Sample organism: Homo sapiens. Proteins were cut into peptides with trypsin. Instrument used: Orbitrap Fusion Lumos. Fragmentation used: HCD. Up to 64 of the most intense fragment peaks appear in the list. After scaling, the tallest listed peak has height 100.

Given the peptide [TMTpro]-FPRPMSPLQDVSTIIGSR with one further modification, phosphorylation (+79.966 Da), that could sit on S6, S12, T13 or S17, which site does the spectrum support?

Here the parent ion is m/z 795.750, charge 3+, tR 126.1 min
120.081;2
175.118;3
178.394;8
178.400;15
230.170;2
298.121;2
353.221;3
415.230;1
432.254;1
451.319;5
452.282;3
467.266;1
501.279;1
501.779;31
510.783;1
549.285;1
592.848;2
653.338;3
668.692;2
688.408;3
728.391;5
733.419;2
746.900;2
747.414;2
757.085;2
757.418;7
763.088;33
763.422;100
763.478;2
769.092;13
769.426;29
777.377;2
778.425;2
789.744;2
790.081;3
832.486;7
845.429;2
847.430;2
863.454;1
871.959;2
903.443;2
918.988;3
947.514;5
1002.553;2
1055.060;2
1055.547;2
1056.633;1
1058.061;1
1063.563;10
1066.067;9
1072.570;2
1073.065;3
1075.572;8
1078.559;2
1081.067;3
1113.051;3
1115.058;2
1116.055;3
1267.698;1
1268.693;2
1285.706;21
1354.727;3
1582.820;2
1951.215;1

The observation of y(8) at 832.486, y(10) at 1075.572 and y(12) at 1285.706 is consistent with S6 and inconsistent with S12. S6 fits y(8) at 832.486, y(10) at 1075.572 and y(12) at 1285.706; the alternative, T13, fails to. The ion evidence from y(8) at 832.486, y(10) at 1075.572 and y(12) at 1285.706 matches a modified S6 and not a modification on S17. The modification is located at S6, i.e. [TMTpro]-FPRPMS[Phospho]PLQDVSTIIGSR.

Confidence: 99%
Peak annotations: y(1) +R at 175.118, y(4) +IGS at 432.254, y(7) +STI at 733.419, y(8) +V at 832.486, y(9) +D at 947.514, y(10) +Q at 1075.572, y(12) +PL at 1285.706, b(1) +[TMTpro]-F at 452.282, b(3) 2+ +PR at 353.221, b(5) 2+ +PM at 467.266, b(10) 2+ at 777.377, y(4)-NH3 at 415.230, y(12)-H2O at 1267.698, y(12)-NH3 at 1268.693, y(13)-H3PO4 at 1354.727, y(15)-H3PO4 at 1582.820, b(3)-NH3 at 688.408, b(6)-H3PO4 at 1002.553, b(6)-H3PO4 2+ at 501.779, b(10)-H3PO4 2+ at 728.391, b(13)-H3PO4 2+ at 871.959, parent-H3PO4 3+ at 763.088, parent-H2O 3+ at 789.744, F immonium at 120.081, parent-H2O 3+ isotope at 790.081